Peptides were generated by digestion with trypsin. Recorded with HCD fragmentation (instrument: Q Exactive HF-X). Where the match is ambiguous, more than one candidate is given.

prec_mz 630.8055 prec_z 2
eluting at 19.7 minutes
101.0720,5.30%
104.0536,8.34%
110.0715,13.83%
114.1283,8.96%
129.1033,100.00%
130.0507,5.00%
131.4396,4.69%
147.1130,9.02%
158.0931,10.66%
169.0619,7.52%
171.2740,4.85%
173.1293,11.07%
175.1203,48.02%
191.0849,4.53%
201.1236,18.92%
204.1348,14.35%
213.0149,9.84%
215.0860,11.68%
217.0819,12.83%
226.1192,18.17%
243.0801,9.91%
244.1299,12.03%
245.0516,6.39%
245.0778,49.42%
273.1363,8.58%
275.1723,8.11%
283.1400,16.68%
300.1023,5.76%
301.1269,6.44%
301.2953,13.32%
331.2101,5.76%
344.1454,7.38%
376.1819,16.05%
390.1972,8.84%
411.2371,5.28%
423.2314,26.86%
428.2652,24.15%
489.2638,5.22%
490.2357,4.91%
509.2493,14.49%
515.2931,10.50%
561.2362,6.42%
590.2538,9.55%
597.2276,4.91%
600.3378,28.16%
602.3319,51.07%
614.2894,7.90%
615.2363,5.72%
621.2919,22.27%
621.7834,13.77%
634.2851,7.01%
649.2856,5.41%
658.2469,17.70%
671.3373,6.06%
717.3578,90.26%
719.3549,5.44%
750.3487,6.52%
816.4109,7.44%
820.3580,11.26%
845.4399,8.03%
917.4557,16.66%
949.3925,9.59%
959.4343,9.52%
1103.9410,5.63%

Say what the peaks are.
{"y1-H2O": 129.1033, "b2": 245.0778, "y6": 600.3378, "y9": 917.4557, "y2": 204.1348, "a2": 217.0819, "y1": 147.1130, "y4": 390.1972, "y3": 275.1723, "y8": 816.4109, "b3": 344.1454}

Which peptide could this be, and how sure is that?
DEVTSEPLN[Deamidated]AGK (prob. 98%)

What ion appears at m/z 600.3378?
Assignment for m/z 600.3378: y6, i.e. the last 6 residues (PLNAGK), charge 1+.

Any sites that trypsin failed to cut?
Missed sites: 0.